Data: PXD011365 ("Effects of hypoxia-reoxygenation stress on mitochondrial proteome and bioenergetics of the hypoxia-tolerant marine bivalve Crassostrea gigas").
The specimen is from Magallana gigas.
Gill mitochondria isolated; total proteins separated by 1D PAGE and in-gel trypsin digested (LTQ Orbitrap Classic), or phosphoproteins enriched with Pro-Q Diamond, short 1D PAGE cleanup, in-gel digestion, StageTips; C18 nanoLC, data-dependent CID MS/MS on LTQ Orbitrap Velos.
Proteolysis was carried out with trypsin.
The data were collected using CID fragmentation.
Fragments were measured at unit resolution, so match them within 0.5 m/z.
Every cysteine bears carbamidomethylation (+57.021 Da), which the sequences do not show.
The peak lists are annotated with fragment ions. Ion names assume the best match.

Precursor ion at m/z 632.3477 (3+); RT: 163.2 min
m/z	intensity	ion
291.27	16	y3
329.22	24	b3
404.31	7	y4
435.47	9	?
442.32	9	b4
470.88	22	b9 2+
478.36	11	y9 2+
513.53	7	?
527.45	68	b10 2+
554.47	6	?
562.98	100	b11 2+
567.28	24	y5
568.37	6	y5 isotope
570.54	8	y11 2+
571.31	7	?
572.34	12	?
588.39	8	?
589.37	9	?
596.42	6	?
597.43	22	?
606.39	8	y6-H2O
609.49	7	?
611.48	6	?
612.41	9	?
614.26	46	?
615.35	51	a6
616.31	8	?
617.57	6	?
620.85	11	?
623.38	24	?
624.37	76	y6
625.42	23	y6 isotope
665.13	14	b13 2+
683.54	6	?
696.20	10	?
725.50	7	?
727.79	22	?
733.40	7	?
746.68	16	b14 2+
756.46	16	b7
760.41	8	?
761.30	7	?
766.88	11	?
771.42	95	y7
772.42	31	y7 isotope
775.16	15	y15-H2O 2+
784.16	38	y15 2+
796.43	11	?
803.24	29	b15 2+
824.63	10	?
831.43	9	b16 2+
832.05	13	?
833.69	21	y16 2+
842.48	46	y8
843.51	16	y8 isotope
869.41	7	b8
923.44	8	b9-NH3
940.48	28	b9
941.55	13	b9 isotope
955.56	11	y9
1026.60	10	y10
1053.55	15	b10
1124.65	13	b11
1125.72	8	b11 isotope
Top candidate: NDVLSNILAIAFGYIGSK (99%)
Mods: none | Molecular formula: C87H139N21O26 | Share of listed intensity explained: 74% | Cleavages seen: 13 of 17